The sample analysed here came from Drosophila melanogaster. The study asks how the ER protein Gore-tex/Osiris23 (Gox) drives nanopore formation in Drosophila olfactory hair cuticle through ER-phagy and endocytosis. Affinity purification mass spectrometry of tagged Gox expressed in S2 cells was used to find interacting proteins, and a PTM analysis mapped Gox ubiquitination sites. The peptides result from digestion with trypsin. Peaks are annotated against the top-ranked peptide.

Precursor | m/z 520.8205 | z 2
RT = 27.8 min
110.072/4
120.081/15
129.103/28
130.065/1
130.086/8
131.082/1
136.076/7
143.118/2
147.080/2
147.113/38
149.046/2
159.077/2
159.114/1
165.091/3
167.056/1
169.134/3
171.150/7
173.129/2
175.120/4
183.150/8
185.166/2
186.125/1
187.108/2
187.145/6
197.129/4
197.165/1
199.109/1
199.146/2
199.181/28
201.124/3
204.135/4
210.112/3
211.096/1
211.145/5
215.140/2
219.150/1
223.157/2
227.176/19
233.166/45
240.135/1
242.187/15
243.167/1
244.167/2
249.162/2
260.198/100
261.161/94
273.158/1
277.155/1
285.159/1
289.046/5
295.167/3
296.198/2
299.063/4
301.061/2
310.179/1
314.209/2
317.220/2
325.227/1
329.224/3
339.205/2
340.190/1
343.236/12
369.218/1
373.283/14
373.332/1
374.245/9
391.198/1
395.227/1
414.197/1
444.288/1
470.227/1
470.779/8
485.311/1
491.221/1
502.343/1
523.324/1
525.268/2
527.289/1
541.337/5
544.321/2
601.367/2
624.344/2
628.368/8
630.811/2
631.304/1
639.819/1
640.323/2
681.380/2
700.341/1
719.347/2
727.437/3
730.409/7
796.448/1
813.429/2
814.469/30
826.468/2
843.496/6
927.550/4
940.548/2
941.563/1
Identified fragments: 129.10: y1-18 | 130.09: y1-17 | 147.11: y1 | 199.18: a2 | 227.18: b2 | 296.20: b3-18 | 314.21: b3 | 325.23: y3-18 | 343.24: y3 | 444.29: y4 | 523.32: y5-18 | 541.34: y5 | 628.37: y6 | 727.44: y7 | 814.47: y8 | 927.55: y9
Hits:
1. IISVSPTPVK [99%]
Mods: none; Molecular formula: C48H85N11O14; Calculated monoisotopic mass: 1039.6277 Da; Intensity explained: 28%; Bond coverage: 8 of 9; Protein match: Guanylate kinase-associated protein mars (mars, Q7K3L1); Protein positions: 45-54; Species: Drosophila melanogaster; Neutral mass: 1039.626 Da